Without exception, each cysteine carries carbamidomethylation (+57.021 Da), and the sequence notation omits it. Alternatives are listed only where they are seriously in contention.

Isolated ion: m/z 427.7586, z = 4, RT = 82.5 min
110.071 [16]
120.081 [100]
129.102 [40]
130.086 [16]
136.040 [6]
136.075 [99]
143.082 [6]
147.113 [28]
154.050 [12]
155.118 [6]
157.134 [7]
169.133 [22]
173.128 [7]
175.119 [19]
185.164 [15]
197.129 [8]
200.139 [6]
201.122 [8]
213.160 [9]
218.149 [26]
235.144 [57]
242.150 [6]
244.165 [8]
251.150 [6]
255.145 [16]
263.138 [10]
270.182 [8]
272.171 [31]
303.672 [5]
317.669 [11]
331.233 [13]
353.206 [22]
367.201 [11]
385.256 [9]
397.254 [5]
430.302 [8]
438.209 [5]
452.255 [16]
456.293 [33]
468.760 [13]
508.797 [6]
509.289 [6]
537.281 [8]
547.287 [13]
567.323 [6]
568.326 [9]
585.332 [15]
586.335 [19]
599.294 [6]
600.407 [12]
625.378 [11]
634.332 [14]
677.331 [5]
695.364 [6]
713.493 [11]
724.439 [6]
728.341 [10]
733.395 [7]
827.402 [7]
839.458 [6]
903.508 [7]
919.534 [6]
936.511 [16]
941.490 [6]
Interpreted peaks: 147.11: y1, 218.15: y2, 331.23: y3, 430.30: y4, 600.41: y6, 713.49: y7, 625.38: y12++, 263.14: b2, 129.10: y1-H2O, 130.09: y1-NH3, 200.14: y2-H2O, 201.12: y2-NH3, 235.14: a2, 270.18: int. VIG, 438.21: int. KGDH, 634.33: int. PVKGDH, 110.07: imm(H), 136.08: imm(Y)
Top candidate: YVPVKGDHVIGIVIAK
Match probability: 99%
Modified residues: none; Calculated mass: 1707.0083 Da; Precursor mass error: -1.8 ppm; Matched intensity: 40%; Backbone bonds with an ion: 8 of 15; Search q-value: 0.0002; Source protein: Exosome complex component RRP40 (Exosc3, Q7TQK4); Position in protein: 108-123; Observed mass: 1707.005 Da; Residues the ladder does not order: Y1-V2, P3-V4, K5-V9, G11-I12
Probably co-isolated: KFAEAFEAIPR (3+, m/z 426.90): 175.12: y1, 272.17: y2, 385.26: y3, 456.29: y4, 547.29: b5, 585.33: y5

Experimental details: Organism: Mus musculus. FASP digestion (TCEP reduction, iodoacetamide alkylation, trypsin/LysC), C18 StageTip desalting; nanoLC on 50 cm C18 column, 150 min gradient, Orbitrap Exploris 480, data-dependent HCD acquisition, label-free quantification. Proteins were cut into peptides with trypsin. Spectra were recorded on Orbitrap Exploris 480 using HCD fragmentation.